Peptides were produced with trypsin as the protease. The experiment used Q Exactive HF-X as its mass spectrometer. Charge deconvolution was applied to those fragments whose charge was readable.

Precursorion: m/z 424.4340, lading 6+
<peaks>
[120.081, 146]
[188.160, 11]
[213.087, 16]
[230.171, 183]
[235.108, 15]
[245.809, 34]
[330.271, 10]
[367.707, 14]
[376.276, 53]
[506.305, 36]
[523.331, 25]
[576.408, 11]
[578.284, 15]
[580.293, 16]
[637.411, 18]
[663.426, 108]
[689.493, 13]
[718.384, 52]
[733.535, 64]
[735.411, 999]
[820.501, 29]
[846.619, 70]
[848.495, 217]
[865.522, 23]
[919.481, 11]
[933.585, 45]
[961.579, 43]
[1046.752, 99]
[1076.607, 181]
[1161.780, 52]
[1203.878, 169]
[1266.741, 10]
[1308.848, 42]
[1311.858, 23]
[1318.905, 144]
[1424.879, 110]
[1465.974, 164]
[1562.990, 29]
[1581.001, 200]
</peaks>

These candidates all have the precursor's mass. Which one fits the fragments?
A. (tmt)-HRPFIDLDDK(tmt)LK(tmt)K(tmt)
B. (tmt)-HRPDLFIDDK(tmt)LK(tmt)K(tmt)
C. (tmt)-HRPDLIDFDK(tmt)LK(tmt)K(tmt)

Answer: C
The b and y ions that match come to 7 for A, 9 for B and 13 for C.

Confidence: 99%
Peak identities: 735.411 -> b_4; 848.495 -> b_5; 1581.001 -> y_7; 230.171 -> tag ion; 1076.607 -> b_7; 1203.878 -> y_4; 1465.974 -> y_6; 120.081 -> F immonium; 1318.905 -> y_5; 846.619 -> y_3; 733.535 -> y_2; 376.276 -> y_1; 718.384 -> b_4-NH3; 933.585 -> a_6; 961.579 -> b_6; 506.305 -> b_2-NH3; 245.809 -> b_4^3; 1562.990 -> y_7-H2O; 820.501 -> a_5; 523.331 -> b_2; 213.087 -> internal PD